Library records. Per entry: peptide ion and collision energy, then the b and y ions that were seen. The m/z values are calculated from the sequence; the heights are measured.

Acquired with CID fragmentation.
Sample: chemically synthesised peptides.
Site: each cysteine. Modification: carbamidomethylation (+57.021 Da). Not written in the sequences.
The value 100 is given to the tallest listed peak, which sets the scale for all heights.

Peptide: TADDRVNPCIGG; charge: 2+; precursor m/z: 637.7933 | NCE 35
1142.53:0.8 <b10>,1102.49:1.6 <y10>,1029.44:7.4 <b9>,987.47:0.4 <y9>,872.44:0.7 <y8>,
869.41:2.5 <b8>,772.36:65.8 <b7>,716.34:1.0 <y7>,658.32:7.7 <b6>,617.27:6.9 <y6>,
600.28:21.1 <b11^2>,587.27:0.2 <y11^2>,571.77:100.0 <b10^2>,559.25:2.7 <b5>,551.75:1.7 <y10^2>,
515.22:14.0 <b9^2>,503.23:65.5 <y5>,494.24:0.1 <y9^2>,435.21:0.5 <b8^2>,406.18:1.7 <y4>,
403.15:0.5 <b4>,288.12:0.5 <b3>,246.14:2.0 <y3>

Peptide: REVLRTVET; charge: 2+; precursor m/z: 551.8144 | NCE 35
983.56:0.8 <b8>,946.52:12.5 <y8>,854.52:0.1 <b7>,817.48:11.9 <y7>,755.45:1.1 <b6>,
718.41:4.0 <y6>,654.40:1.1 <b5>,605.33:1.5 <y5>,498.30:6.7 <b4>,492.29:100.0 <b8^2>,
449.22:1.2 <y4>,427.76:10.5 <b7^2>,409.24:0.1 <y7^2>,385.22:3.4 <b3>,378.23:6.0 <b6^2>,
327.71:13.9 <b5^2>,286.15:5.5 <b2>,249.66:0.1 <b4^2>,249.11:1.3 <y2>

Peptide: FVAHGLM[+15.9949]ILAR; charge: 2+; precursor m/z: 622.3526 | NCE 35
1096.63:0.4 <y10>,1069.59:6.2 <b10>,998.55:15.9 <b9>,997.56:22.3 <y9>,926.52:20.1 <y8>,
885.47:5.4 <b8>,789.47:85.3 <y7>,772.38:5.6 <b7>,732.44:12.1 <y6>,625.35:0.8 <b6>,
548.82:13.6 <y10^2>,535.30:1.0 <b10^2>,512.26:7.1 <b5>,499.78:96.8 <b9^2>,499.28:96.8 <y9^2>,
472.32:7.4 <y4>,463.77:100.0 <y8^2>,455.24:25.4 <b4>,443.24:1.1 <b8^2>,395.24:0.4 <y7^2>,
359.24:6.2 <y3>,318.18:2.1 <b3>,313.18:0.1 <b6^2>,247.14:7.7 <b2>,246.16:5.3 <y2>,
175.12:0.7 <y1>

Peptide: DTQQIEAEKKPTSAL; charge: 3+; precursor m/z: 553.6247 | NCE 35
1186.67:0.1 <y11>,1073.58:0.2 <y10>,1043.50:0.7 <b9>,944.54:0.8 <y9>,915.41:3.6 <b8>,
873.50:0.4 <y8>,786.36:1.1 <b7>,772.42:0.6 <y14^2>,764.39:27.1 <b14^2>,744.46:1.4 <y7>,
728.87:2.0 <b13^2>,721.90:100.0 <y13^2>,715.33:4.7 <b6>,685.35:2.2 <b12^2>,657.87:79.9 <y12^2>,
634.83:0.5 <b11^2>,616.37:3.0 <y6>,593.84:40.1 <y11^2>,586.30:10.2 <b10^2>,586.28:10.2 <b5>,
537.30:17.5 <y10^2>,522.25:10.0 <b9^2>,488.27:7.3 <y5>,473.20:28.1 <b4>,472.77:28.1 <y9^2>,
437.26:2.3 <y8^2>,391.22:0.4 <y4>,372.73:2.7 <y7^2>,345.14:2.7 <b3>,290.17:0.6 <y3>,
217.08:10.7 <b2>,203.14:0.7 <y2>

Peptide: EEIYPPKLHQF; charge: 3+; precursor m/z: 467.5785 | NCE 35
1107.58:0.1 <b9>,1029.55:0.1 <y8>,866.49:0.3 <y7>,857.44:0.1 <b7>,769.44:5.1 <y6>,
729.35:0.2 <b6>,672.38:2.1 <y5>,636.34:1.6 <y10^2>,632.29:0.3 <b5>,618.32:5.5 <b10^2>,
571.82:9.5 <y9^2>,554.30:0.3 <b9^2>,544.29:1.5 <y4>,535.24:0.4 <b4>,515.28:22.1 <y8^2>,
433.75:100.0 <y7^2>,431.20:2.1 <y3>,429.22:0.3 <b7^2>,385.22:12.1 <y6^2>,372.18:0.5 <b3>,
336.70:0.5 <y5^2>,294.14:0.6 <y2>,259.09:0.5 <b2>,216.11:0.1 <y3^2>,166.09:8.0 <y1>

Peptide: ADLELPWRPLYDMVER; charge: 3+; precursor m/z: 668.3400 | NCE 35
1354.72:0.1 <b11>,1191.65:0.3 <b10>,1178.60:0.2 <y9>,1078.57:0.1 <b9>,1022.50:2.8 <y8>,
981.52:1.0 <b8>,966.49:0.9 <y15^2>,925.44:0.1 <y7>,914.95:0.7 <b15^2>,908.97:8.8 <y14^2>,
852.43:15.2 <y13^2>,850.43:0.7 <b14^2>,825.41:1.0 <b7>,812.36:1.1 <y6>,787.91:26.7 <y12^2>,
735.37:0.1 <b12^2>,731.37:100.0 <y11^2>,682.84:3.2 <y10^2>,677.86:0.4 <b11^2>,649.30:3.2 <y5>,
639.33:1.4 <b6>,596.33:1.9 <b10^2>,589.80:3.6 <y9^2>,542.28:20.8 <b5>,534.27:1.6 <y4>,
511.75:2.1 <y8^2>,491.26:4.4 <b8^2>,463.23:0.1 <y7^2>,429.20:5.3 <b4>,406.68:0.4 <y6^2>,
403.23:0.6 <y3>,325.15:0.2 <y5^2>,304.16:0.1 <y2>,300.16:2.3 <b3>,267.64:0.2 <y4^2>,
202.12:0.1 <y3^2>

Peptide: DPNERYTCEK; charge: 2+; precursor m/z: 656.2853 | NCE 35
1196.54:0.3 <y9>,1165.46:77.4 <b9>,1099.48:14.8 <y8>,1036.42:27.7 <b8>,985.44:32.2 <y7>,
876.38:34.0 <b7>,856.40:68.5 <y6>,775.34:17.0 <b6>,700.30:33.8 <y5>,612.27:20.8 <b5>,
598.77:41.9 <y9^2>,583.23:17.0 <b9^2>,550.25:100.0 <y8^2>,537.23:32.7 <y4>,493.22:13.7 <y7^2>,
456.17:18.0 <b4>,438.70:4.0 <b7^2>,436.19:42.8 <y3>,428.70:11.4 <y6^2>,327.13:4.0 <b3>,
276.16:19.4 <y2>,213.09:4.0 <b2>

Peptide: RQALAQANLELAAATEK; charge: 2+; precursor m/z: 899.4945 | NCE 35
1651.88:30.5 <b16>,1641.88:9.5 <y16>,1522.83:31.8 <b15>,1513.82:4.3 <y15>,1442.78:4.1 <y14>,
1421.79:79.1 <b14>,1350.75:83.5 <b13>,1329.70:6.9 <y13>,1279.71:91.3 <b12>,1258.66:6.2 <y12>,
1208.67:66.9 <b11>,1130.61:10.6 <y11>,1095.59:100.0 <b10>,1059.57:11.1 <y10>,966.55:43.1 <b9>,
945.53:10.4 <y9>,853.46:36.4 <b8>,832.44:20.1 <y8>,826.44:7.7 <b16^2>,821.44:3.3 <y16^2>,
761.92:10.6 <b15^2>,757.41:2.4 <y15^2>,739.42:45.8 <b7>,721.90:3.4 <y14^2>,711.40:16.7 <b14^2>,
703.40:42.9 <y7>,675.88:24.7 <b13^2>,668.38:24.1 <b6>,665.35:4.0 <y13^2>,640.36:41.0 <b12^2>,
604.84:35.7 <b11^2>,590.31:34.8 <y6>,548.30:33.8 <b10^2>,540.33:25.1 <b5>,530.29:9.6 <y10^2>,
519.28:34.5 <y5>,483.78:21.3 <b9^2>,473.27:0.6 <y9^2>,469.29:13.1 <b4>,448.24:26.4 <y4>,
427.24:4.2 <b8^2>,377.20:27.1 <y3>,356.20:5.9 <b3>,285.17:2.0 <b2>,276.16:4.9 <y2>